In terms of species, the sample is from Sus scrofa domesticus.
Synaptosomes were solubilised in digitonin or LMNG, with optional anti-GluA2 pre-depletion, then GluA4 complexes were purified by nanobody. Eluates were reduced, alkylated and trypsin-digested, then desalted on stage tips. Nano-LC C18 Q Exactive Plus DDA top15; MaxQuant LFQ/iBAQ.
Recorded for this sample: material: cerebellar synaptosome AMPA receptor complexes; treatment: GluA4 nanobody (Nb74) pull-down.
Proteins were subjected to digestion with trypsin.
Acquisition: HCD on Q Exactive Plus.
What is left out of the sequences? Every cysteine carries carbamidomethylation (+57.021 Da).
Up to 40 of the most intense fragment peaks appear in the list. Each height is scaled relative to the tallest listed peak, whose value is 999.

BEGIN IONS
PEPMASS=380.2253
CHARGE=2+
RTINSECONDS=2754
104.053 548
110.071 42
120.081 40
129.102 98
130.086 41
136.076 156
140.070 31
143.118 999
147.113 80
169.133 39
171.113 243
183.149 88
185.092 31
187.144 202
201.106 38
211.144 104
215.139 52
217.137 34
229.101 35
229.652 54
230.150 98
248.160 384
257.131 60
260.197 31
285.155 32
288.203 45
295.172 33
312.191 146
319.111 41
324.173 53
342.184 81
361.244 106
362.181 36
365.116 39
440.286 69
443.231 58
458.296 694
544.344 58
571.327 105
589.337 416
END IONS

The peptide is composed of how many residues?
Residues: 7.

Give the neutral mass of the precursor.
758.436 Da, the result of (m/z minus 1.00728) times 2.

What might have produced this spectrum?
GLMPLTK (confidence 99%)

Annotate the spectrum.
147.113 (y(1)) | 248.160 (y(2)) | 361.244 (y(3)) | 458.296 (y(4)) | 229.652 (y(4)^2+) | 589.337 (y(5)) | 295.172 (y(5)^2+) | 171.113 (b(2)) | 129.102 (y(1)-18) | 130.086 (y(1)-17) | 230.150 (y(2)-18) | 440.286 (y(4)-18) | 571.327 (y(5)-18) | 143.118 (a(2)) | 183.149 (int. PL-28) | 187.144 (int. LT-28) | 201.106 (int. MP-28) | 211.144 (int. PL) | 215.139 (int. LT) | 229.101 (int. MP) | 312.191 (int. PLT) | 342.184 (int. LMP) | 443.231 (int. MPLT) | 104.053 (M immonium)

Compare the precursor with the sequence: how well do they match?
Theoretical m/z 380.2253; mass error 0.0 ppm.

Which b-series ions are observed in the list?
b2.